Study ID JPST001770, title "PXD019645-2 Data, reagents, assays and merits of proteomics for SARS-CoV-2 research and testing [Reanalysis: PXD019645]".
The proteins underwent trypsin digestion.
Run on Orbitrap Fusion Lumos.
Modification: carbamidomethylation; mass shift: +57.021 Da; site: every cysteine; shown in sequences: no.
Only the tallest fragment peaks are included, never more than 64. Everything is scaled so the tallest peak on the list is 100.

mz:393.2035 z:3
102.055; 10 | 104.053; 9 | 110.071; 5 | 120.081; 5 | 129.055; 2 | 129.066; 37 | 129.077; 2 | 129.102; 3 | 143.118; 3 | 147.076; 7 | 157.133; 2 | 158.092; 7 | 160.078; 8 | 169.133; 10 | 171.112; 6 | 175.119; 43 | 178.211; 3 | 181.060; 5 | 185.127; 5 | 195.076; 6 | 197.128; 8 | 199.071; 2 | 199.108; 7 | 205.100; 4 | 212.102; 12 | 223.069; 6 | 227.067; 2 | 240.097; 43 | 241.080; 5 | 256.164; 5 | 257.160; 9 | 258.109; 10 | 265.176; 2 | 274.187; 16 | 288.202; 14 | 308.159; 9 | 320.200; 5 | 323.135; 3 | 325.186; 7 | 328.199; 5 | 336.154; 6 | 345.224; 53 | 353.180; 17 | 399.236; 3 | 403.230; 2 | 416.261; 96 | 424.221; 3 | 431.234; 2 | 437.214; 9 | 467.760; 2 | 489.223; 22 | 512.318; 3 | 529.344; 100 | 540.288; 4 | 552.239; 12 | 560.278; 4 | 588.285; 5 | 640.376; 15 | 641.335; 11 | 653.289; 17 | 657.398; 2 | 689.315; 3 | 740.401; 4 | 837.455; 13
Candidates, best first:
1. QDPPVTHDLR (probable, 90%)
Bonds covered: 8 of 9 | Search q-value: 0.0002 | Neutral mass: 1176.589 Da | Order not shown by the fragments: Q1-D2
Matched peaks: 175.119 [y1], 288.202 [y2], 403.230 [y3], 540.288 [y4], 641.335 [y5], 740.401 [y6], 837.455 [y7], 467.760 [y8++], 158.092 [y1-NH3], 227.067 [b2-NH3], 323.135 [b3-H2O], 110.071 [imm. H]